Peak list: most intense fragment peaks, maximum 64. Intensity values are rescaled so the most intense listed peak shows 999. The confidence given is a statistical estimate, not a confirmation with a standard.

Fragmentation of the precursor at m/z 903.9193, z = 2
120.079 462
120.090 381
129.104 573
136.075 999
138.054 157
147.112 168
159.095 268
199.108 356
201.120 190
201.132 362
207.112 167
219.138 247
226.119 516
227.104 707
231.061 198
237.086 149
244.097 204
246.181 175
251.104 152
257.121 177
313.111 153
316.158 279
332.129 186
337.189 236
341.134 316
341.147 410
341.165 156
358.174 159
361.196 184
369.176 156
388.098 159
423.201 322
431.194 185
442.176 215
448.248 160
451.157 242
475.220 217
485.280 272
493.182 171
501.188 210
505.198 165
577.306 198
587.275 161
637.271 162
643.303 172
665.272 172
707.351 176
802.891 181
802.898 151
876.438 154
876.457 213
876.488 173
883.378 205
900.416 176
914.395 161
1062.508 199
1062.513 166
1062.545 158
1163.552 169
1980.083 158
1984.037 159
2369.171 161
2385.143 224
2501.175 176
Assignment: SDPENTTWADIEAMVK [highly likely, 90%]
Mods: none
Calculated mass: 1805.8142 Da
Matched intensity: 13%
Backbone bonds with an ion: 8 of 15
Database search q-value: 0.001
From protein: Next to BRCA1 gene 1 protein (NBR1, Q14596)
Protein's organism: Homo sapiens
Precursor neutral mass: 1805.824 Da
Order taken from the database: S1-D2, P3-T6, A9-I11, A13-M14
Marked peaks: y1 +K at 147.112 | y2 +V at 246.181 | y4 +AM at 448.248 | y5 +E at 577.306 | y8 +ADI at 876.457 | y9 +W at 1062.513 | y10 +T at 1163.552 | y14(2+) at 802.891 | y1-18 at 129.104

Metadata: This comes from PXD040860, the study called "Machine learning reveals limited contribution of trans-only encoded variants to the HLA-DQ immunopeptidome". Species: Homo sapiens. Recorded for this sample: run type: fraction series; strain: IHW09004; material: HLA-homozygous B lymphoblastoid cells; medium: RPMI with 15% fetal bovine serum and sodium pyruvate; extract: HLA-DQ-bound peptides (SPVL3 antibody affinity eluate); fraction: RP-HPLC fraction 25. The peptides under study were measured in the absence of a protease digestion step. These spectra were measured on TripleTOF 5600.